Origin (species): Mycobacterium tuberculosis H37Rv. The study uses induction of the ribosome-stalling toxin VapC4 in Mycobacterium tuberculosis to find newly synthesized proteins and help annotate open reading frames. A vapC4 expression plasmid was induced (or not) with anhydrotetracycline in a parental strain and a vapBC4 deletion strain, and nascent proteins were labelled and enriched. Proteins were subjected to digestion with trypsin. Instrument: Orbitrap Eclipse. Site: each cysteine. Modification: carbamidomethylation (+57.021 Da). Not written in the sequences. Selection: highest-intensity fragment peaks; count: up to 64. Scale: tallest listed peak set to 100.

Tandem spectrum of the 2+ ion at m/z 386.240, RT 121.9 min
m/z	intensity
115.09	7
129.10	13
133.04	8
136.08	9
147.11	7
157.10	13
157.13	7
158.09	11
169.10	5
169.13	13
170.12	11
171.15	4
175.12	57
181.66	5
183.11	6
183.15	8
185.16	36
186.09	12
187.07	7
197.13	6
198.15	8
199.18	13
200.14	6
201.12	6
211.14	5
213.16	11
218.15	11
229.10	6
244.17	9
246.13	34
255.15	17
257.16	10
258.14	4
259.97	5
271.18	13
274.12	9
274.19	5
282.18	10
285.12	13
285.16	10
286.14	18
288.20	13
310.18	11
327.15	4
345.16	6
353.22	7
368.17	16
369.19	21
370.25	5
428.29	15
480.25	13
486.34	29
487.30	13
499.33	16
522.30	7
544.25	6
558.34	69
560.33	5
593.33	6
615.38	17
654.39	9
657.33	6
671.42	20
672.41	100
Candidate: VGEVVLR
How sure: confident
Modifications: none
Elemental formula: C34H62N10O10
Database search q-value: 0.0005
Protein's organism: Mycobacterium tuberculosis
Order taken from the database: none
Annotation: 129.10 -> a2, 157.10 -> b2, 158.09 -> y1-NH3, 175.12 -> y1, 258.14 -> a3, 271.18 -> y2-NH3, 286.14 -> b3, 288.20 -> y2, 370.25 -> y3-NH3, 486.34 -> y4, 615.38 -> y5, 654.39 -> y6-H2O, 672.41 -> y6